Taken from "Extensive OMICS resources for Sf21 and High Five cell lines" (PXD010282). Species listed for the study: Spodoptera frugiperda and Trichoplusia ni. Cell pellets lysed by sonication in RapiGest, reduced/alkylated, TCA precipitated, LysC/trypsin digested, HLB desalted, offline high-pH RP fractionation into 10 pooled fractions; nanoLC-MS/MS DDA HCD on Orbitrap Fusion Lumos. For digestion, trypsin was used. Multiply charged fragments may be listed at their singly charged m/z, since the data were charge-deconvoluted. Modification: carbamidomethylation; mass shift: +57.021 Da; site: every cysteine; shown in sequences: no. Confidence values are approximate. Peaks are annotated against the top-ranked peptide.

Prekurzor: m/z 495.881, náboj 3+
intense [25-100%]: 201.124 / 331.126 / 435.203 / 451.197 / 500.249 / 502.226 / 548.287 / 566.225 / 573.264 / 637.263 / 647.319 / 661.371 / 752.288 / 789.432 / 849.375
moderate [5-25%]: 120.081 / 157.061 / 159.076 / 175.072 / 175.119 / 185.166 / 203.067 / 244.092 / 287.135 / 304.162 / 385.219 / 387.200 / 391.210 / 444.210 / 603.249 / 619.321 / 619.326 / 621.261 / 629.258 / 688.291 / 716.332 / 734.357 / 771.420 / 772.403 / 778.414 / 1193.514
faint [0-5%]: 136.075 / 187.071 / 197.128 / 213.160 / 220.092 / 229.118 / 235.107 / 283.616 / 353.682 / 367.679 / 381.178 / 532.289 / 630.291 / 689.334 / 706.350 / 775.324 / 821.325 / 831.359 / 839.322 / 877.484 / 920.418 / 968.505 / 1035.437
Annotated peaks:
m/z 175.119: y1
m/z 304.162: y2
m/z 451.197: y3
m/z 566.225: y4
m/z 283.616: y4^2+
m/z 637.263: y5
m/z 752.288: y6
m/z 839.322: y7
m/z 629.258: y10^2+
m/z 229.118: b2
m/z 385.219: b3
m/z 500.249: b4
m/z 647.319: b5
m/z 367.679: b6^2+
m/z 849.375: b7
m/z 920.418: b8
m/z 1035.437: b9
m/z 287.135: y2-NH3
m/z 387.200: y3-CH4SO
m/z 502.226: y4-CH4SO
m/z 573.264: y5-CH4SO
m/z 688.291: y6-CH4SO
m/z 775.324: y7-CH4SO
m/z 1193.514: y10-CH4SO
m/z 630.291: b5-NH3
m/z 716.332: b6-H2O
m/z 831.359: b7-H2O
m/z 201.124: a2
m/z 619.321: a5
m/z 159.076: internal DA-CO
m/z 175.072: internal SD-CO
m/z 187.071: internal DA
m/z 203.067: internal SD
m/z 235.107: internal FS
m/z 532.289: internal IRDF
m/z 120.081: Imm-F
Peptide: DIRDFSDADM(+15.99)ER (confident)
Modified residues: oxidation on M10; Chemical formula: C59H92N18O25S; Theoretical neutral mass: 1484.6202 Da; Intensity explained: 57%; Backbone bonds with an ion: 10 of 11; Observed mass: 1484.621 Da